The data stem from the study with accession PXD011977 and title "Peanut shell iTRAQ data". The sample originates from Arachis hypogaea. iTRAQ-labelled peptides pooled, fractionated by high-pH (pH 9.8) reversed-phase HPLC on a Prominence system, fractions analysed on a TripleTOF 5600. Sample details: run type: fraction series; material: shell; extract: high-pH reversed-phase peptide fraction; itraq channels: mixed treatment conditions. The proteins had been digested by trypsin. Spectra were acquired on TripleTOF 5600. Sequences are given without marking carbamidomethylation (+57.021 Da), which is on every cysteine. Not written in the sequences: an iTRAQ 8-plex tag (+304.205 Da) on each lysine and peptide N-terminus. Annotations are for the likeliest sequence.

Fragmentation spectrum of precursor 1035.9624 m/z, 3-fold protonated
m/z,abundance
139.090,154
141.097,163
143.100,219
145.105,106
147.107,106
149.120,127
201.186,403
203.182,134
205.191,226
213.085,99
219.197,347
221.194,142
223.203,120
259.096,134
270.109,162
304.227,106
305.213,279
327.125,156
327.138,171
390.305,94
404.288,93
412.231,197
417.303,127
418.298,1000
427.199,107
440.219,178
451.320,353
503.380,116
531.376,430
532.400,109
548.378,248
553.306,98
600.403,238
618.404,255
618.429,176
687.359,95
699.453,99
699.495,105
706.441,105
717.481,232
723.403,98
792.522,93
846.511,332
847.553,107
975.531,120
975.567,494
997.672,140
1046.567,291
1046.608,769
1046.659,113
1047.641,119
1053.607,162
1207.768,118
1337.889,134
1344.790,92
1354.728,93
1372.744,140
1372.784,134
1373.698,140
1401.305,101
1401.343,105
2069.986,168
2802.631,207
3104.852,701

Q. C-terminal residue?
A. Lysine, written K.

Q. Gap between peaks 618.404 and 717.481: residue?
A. Peak-to-peak difference 99.077; matches valine (V), residue mass 99.068.

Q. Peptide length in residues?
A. It has 21 residues.

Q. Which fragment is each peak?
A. y1 = 451.32, y3 = 997.67, y6 = 1337.89, y20++ = 1344.79, b1 = 418.30, b2 = 531.38, b3 = 618.40, b4 = 717.48, b5 = 846.51, b6 = 975.57, b7 = 1046.61, b11 = 1372.74, y5-NH3 = 1207.77, b3-H2O = 600.40, b11-H2O = 1354.73, a1 = 390.31, a2 = 503.38, internal-PDG = 270.11, whole tag = 305.21

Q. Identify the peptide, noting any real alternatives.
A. LISVEEAPDGGLIGLLQVNKK - 99%

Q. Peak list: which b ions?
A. b1, b2, b3, b4, b5, b6, b7 and b11.

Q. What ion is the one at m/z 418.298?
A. Ion: b1. m/z: 418.298. Corresponds to the first residue (L), charge 1+.

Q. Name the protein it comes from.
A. Alpha-xylosidase (Ahy_A05g022241, A0A445D029), residues 38 to 58; it is shared, with other genes numbering 1.

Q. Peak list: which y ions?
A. y1, y3, y6 and y20.